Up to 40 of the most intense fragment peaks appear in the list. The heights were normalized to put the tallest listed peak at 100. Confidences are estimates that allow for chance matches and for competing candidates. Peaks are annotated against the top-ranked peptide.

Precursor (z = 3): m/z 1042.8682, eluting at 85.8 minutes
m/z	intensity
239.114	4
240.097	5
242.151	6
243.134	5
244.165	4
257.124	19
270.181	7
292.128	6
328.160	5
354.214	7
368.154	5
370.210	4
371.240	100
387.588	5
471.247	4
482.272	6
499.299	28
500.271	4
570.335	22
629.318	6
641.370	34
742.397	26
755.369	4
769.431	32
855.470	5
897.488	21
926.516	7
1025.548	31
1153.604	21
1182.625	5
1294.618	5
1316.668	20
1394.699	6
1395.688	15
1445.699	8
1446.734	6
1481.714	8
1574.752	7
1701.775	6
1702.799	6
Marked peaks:
| m/z | ion |
|---|---|
| 371.240 | y3 |
| 499.299 | y4 |
| 570.335 | y5 |
| 641.370 | y6 |
| 769.431 | y7 |
| 897.488 | y8 |
| 1025.548 | y9 |
| 1153.604 | y10 |
| 1316.668 | y11 |
| 1445.699 | y12 |
| 1574.752 | y13 |
| 1702.799 | y14 |
| 500.271 | b5 |
| 742.397 | b7 |
| 926.516 | b9 |
| 1182.625 | b11 |
| 354.214 | y3-NH3 |
| 482.272 | y4-NH3 |
| 242.151 | QL internal |
| 243.134 | LE internal |
| 257.124 | QQ internal |
| 292.128 | YQ internal |
| 328.160 | AQQ internal |
| 370.210 | QQL internal |
| 471.247 | DLEL internal |
Peptide candidates: {"LGLTDLELAQQLQQEEYQQQQAAQPVR isolated at M+1": "90%"}
Mods: none | Chemical formula: C134H217N39O47 | Explained intensity: 83% | Protein's organism: Homo sapiens | Observed mass: 3125.583 Da (M+1 peak)

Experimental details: Organism(s): Homo sapiens. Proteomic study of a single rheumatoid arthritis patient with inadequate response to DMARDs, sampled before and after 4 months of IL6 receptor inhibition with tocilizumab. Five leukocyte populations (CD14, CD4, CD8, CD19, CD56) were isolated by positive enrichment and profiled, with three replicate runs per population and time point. Experimental condition: clinical group: rheumatoid arthritis; material: CD4+ T cells; method: LC-MS/MS Q Exactive. Fragmentation was carried out by HCD.